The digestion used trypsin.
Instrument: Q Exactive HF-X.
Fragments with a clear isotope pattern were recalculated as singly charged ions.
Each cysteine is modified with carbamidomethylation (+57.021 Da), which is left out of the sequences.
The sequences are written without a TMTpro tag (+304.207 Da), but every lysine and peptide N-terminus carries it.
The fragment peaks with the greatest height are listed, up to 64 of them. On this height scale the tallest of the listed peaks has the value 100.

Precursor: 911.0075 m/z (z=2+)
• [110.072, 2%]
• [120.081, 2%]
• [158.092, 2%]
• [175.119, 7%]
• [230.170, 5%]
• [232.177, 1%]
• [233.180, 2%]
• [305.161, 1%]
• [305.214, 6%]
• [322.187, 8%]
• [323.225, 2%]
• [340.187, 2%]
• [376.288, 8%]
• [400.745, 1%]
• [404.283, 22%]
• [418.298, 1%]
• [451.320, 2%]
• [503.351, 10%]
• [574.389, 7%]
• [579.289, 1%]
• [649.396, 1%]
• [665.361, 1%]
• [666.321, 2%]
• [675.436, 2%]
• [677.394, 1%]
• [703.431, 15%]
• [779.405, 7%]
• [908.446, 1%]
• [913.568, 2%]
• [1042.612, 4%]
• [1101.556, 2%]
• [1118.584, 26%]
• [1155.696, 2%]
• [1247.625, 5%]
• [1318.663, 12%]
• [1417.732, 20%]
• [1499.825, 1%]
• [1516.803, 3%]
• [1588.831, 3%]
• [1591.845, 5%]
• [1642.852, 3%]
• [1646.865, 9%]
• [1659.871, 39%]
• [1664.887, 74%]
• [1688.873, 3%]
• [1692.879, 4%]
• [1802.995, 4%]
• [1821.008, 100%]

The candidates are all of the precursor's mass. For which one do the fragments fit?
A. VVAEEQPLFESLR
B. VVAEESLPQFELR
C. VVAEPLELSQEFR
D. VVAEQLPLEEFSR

C; VVAEPLELSQEFR. Matched b and y ions per candidate: 10 for A, 10 for B, 18 for C and 10 for D.

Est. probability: 99%
Matched peaks: y1+ 175.119, y2+ 322.187, y4+ 579.289, y5+ 666.321, y6+ 779.405, y7+ 908.446, y9+ 1118.584, y10+ 1247.625, y11+ 1318.663, y12+ 1417.732, b1+ 404.283, b2+ 503.351, b3+ 574.389, b4+ 703.431, b6+ 913.568, b7+ 1042.612, b8+ 1155.696, b11+ 1499.825, y1-NH3+ 158.092, y2-NH3+ 305.161, y9-NH3+ 1101.556, a1+ 376.288, a4+ 675.436, precursor+ 1821.008, internal-EPL 340.187, imm. F 120.081, whole tag 305.214